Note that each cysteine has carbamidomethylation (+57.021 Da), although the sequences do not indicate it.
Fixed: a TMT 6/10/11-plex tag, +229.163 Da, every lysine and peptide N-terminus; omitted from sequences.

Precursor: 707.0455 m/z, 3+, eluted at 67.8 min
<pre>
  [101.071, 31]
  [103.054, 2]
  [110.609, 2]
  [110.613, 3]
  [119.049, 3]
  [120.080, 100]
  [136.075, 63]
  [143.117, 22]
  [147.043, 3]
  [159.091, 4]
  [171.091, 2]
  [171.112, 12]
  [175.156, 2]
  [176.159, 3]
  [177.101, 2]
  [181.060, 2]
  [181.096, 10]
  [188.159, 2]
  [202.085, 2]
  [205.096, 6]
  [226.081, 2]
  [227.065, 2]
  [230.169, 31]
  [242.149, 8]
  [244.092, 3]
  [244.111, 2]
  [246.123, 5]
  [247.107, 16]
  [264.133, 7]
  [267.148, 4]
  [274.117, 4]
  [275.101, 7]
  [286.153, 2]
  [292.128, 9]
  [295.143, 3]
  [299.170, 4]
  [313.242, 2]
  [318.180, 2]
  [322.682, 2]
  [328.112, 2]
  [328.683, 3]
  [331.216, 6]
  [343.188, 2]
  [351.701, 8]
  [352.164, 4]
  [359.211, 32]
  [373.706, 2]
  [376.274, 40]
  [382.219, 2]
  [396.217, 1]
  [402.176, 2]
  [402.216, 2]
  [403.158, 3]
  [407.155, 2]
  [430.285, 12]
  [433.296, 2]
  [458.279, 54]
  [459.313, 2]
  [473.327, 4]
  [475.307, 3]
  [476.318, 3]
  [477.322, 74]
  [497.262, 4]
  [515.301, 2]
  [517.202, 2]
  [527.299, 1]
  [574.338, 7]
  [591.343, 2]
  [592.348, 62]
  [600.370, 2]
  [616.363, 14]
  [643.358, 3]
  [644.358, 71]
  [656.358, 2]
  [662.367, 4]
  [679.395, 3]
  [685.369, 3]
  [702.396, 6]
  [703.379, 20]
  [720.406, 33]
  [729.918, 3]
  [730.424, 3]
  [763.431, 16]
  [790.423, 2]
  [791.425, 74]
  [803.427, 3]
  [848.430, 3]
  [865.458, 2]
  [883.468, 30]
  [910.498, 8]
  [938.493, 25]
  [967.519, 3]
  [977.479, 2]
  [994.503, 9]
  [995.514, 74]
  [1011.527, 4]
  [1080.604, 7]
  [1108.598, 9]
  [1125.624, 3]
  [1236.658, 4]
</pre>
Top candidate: EVWFFGLQYQDTK [confident, 99%]
PTMs: only the fixed ones; Chemical formula: C96[13C]8H149N19[15N]2O26; Theoretical neutral mass: 2118.1192 Da; Intensity explained: 87%; Backbone bonds with an ion: 12 of 12; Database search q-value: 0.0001; Source protein: Moesin (MSN, P26038); Position in protein: 41-53; Species: Homo sapiens; Order taken from the database: none
Identified fragments: 376.274 is y1; 477.322 is y2; 592.348 is y3; 720.406 is y4; 883.468 is y5; 1011.527 is y6; 359.211 is b1; 458.279 is b2; 644.358 is b3; 791.425 is b4; 938.493 is b5; 995.514 is b6; 1108.598 is b7; 1236.658 is b8; 459.313 is y2-18; 574.338 is y3-18; 702.396 is y4-18; 703.379 is y4-17; 351.701 is y4-18^2; 865.458 is y5-18; 994.503 is y6-17; 497.262 is y6-18^2; 331.216 is a1; 430.285 is a2; 616.363 is a3; 763.431 is a4; 910.498 is a5; 967.519 is a6; 1080.604 is a7; 143.117 is int. GL-28; 171.112 is int. GL; 177.101 is int. FG-28; 205.096 is int. FG; 242.149 is int. LQ; 244.092 is int. QD; 264.133 is int. QY-28; 267.148 is int. FF-28; 286.153 is int. VW; 292.128 is int. QY; 295.143 is int. FF; 299.170 is int. GLQ; 318.180 is int. FGL; 352.164 is int. FFG; 407.155 is int. YQD; 101.071 is imm. Q; 120.080 is imm. F; 136.075 is imm. Y; 159.091 is imm. W; 230.169 is whole tag

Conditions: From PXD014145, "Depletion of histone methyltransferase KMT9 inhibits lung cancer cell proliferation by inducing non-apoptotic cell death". Derived from Homo sapiens. The sample: strain: A549; material: cells; time: 3 days after transfection; medium: DMEM with 10% fetal calf serum; mixed conditions: siControl and siKMT9alpha knock-down, 4 replicates each. The digest was prepared with trypsin. Fragmentation was carried out by HCD, with Q Exactive as the instrument.